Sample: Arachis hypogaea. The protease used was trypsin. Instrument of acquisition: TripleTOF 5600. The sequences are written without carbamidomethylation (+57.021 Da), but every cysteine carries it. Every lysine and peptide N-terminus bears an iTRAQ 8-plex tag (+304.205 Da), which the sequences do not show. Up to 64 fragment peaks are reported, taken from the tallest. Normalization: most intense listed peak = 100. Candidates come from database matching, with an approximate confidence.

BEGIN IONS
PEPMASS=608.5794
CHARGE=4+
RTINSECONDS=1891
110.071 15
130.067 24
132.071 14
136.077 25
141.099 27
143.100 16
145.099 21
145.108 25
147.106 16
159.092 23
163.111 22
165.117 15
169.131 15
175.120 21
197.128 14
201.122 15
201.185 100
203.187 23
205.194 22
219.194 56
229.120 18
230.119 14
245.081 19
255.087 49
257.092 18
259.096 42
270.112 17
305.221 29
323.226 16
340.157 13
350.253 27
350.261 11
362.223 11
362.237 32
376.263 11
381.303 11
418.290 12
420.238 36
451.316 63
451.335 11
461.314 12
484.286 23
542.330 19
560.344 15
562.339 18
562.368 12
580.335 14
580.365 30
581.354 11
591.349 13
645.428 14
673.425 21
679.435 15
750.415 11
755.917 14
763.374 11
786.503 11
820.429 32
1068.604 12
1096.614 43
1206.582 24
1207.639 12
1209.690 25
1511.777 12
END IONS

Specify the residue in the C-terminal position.
K (lysine).

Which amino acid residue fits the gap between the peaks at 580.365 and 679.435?
Peak-to-peak difference 99.070; matches valine (V), residue mass 99.068.

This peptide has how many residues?
12 residues long.

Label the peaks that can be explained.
{"451.316": "y1 +K", "580.365": "y2 +E", "679.435": "y3 +V", "420.238": "b1 +D", "484.286": "b3^2 +KD", "1096.614": "b4 +E", "1209.690": "b5 +I", "755.917": "b7^2 +WD", "820.429": "b8^2 +E", "159.092": "imm. W"}

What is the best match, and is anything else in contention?
DKDEIWDEIVEK
ID confidence: high, 99%